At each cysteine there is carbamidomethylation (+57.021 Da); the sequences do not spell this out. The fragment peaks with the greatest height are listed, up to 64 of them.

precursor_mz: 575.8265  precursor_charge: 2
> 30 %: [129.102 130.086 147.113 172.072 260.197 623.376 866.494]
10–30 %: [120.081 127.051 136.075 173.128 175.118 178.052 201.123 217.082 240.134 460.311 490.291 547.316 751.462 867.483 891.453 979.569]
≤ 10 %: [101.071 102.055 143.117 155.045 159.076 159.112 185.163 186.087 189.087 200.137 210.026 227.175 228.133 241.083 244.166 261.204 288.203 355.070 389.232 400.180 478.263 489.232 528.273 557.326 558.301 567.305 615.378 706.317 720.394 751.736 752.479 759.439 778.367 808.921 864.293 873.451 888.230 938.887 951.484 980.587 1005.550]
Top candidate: GNLDKYSLLK
Estimated confidence: secure
PTMs: none | Chemical formula: C52H87N13O16 | Theoretical neutral mass: 1149.6394 Da | Intensity explained: 68% | Bond coverage: 9 of 9 | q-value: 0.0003 | Source protein: DNA-directed RNA polymerase subunit beta (rpoB, P37870)
Peak identities: 129.102 [y1-H2O] | 130.086 [y1-NH3] | 136.075 [Imm-Y] | 147.113 [y1] | 155.045 [b2-NH3] | 172.072 [b2] | 173.128 [int SL-CO] | 200.137 [int NL-CO] | 201.123 [int SL] | 227.175 [int LL] | 228.133 [int NL] | 260.197 [y2] | 400.180 [b4] | 460.311 [y4] | 490.291 [y8++] | 528.273 [b5] | 547.316 [y9++] | 567.305 [p-NH3++] | 623.376 [y5] | 751.462 [y6] | 778.367 [b7] | 866.494 [y7] | 873.451 [b8-H2O] | 891.453 [b8] | 979.569 [y8]

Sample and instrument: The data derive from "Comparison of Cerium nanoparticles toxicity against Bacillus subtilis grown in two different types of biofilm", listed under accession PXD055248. Species: Bacillus subtilis. Cell pellets lysed in urea/CTAB buffer, proteins embedded in photopolymerised polyacrylamide plugs, reduced, alkylated, in-gel trypsin digestion; nanoLC C18 (nanoACQUITY) coupled to Q Exactive Plus, positive mode, top-10 data-dependent HCD. The peptides come from proteins digested with trypsin.